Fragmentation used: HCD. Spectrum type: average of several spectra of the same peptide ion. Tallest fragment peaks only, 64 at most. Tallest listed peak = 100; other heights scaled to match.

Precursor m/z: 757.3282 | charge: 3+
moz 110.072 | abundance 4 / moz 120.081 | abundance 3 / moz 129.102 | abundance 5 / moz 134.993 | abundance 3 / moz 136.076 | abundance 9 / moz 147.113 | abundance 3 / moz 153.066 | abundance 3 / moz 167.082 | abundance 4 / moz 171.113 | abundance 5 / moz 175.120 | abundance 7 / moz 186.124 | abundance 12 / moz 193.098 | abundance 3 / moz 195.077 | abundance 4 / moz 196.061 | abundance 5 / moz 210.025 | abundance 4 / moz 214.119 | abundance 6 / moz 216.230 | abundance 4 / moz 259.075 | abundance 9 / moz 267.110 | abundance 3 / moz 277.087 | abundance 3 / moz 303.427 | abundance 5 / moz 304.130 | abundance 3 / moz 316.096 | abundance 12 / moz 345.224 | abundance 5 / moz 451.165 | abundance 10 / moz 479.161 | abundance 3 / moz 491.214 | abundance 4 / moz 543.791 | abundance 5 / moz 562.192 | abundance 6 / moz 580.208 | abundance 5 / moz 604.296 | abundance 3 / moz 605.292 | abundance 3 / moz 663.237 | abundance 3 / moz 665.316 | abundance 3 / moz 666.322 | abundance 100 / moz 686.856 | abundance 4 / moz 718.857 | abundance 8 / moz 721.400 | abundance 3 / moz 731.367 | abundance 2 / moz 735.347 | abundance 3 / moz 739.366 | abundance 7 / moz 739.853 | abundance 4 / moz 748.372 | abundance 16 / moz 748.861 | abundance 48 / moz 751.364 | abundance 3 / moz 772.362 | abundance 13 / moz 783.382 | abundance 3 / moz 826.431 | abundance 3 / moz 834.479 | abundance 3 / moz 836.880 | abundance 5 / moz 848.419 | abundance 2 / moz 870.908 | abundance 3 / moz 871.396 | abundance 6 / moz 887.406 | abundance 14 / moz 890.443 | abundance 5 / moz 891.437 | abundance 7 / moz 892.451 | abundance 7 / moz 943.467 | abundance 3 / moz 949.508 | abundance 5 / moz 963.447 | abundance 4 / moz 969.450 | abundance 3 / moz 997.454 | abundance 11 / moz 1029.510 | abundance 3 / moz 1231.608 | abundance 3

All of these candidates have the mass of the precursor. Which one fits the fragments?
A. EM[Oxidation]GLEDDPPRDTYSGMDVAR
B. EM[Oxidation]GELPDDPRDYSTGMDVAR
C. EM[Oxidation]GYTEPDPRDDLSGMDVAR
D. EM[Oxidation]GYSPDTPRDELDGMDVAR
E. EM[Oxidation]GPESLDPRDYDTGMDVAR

C - EM[Oxidation]GYTEPDPRDDLSGMDVAR. b and y ions with a match: 5 for A, 4 for B, 11 for C, 5 for D and 4 for E.

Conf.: 0.99
Assignments: [(175.120, "y1"), (345.224, "y3"), (735.347, "y7"), (848.419, "y8"), (963.447, "y9"), (666.322, "y12²⁺"), (772.362, "y14²⁺"), (836.880, "y15²⁺"), (887.406, "y16²⁺"), (997.454, "y18²⁺"), (277.087, "b2"), (259.075, "b2-H2O"), (316.096, "b3-H2O"), (479.161, "b4-H2O"), (580.208, "b5-H2O"), (171.113, "internal VA"), (491.214, "internal YTEP"), (136.076, "imm. Y")]